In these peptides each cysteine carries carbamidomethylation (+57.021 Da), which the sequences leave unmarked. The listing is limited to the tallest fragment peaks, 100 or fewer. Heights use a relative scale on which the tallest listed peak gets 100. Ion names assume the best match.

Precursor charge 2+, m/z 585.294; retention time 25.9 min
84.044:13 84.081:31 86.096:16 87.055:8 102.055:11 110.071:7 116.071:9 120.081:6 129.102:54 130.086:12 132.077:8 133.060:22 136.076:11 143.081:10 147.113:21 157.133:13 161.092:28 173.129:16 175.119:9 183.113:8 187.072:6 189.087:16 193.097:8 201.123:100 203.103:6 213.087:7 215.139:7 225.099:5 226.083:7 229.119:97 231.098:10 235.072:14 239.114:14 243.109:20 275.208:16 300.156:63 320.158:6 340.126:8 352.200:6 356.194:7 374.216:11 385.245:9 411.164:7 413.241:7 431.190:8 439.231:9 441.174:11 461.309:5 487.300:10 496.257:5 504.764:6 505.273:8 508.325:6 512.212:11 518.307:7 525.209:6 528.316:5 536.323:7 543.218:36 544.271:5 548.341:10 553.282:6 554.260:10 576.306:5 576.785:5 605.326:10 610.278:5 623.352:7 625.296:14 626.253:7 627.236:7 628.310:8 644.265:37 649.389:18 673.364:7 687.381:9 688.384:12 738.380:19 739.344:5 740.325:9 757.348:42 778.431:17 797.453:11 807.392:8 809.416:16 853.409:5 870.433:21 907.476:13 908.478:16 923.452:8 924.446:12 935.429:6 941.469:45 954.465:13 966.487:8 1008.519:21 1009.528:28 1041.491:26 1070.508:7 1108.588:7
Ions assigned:
y1+ +N: 133.060
y5+: 543.218
y6+ +T: 644.265
y7+ +I: 757.348
y8+ +I: 870.433
y9+ +A: 941.469
y10+ +E: 1070.508
b2+ +VE: 229.119
b3+ +A: 300.156
b4+ +I: 413.241
b9+: 966.487
y2-NH3+: 187.072
y5-H2O+: 525.209
y6-H2O+: 626.253
y6-NH3+: 627.236
y7-H2O+: 739.344
y7-NH3+: 740.325
y8-NH3+: 853.409
y9-H2O+: 923.452
y9-NH3+: 924.446
a2+: 201.123
a4+: 385.245
parent-NH3++: 576.785
internal HSD: 340.126
internal ITH: 352.200
internal HSDA: 411.164
internal ITHS: 439.231
internal THSD: 441.174
immonium E-H2O: 84.044
immonium L/I: 86.096
immonium N: 87.055
immonium E: 102.055
immonium H: 110.071
Peptide: VEAIITHSDAN - 99%
Formula: C49H80N14O19
Intensity explained: 45%
Backbone bonds with an ion: 8 of 10
Protein: DUF7781 domain-containing protein (KIW84_040646, A0A9D5AQ22)
Protein positions: 177-187
Protein's organism: Pisum sativum

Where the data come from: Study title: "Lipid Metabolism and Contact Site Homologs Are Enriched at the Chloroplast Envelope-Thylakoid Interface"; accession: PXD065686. Sample origin: Lathyrus oleraceus. Conditions of this sample: material: chloroplast membrane fraction; extract: sucrose gradient membrane fraction, in-gel tryptic digest. Proteolytic enzyme: trypsin. Tandem mass spectra were obtained on Orbitrap Eclipse.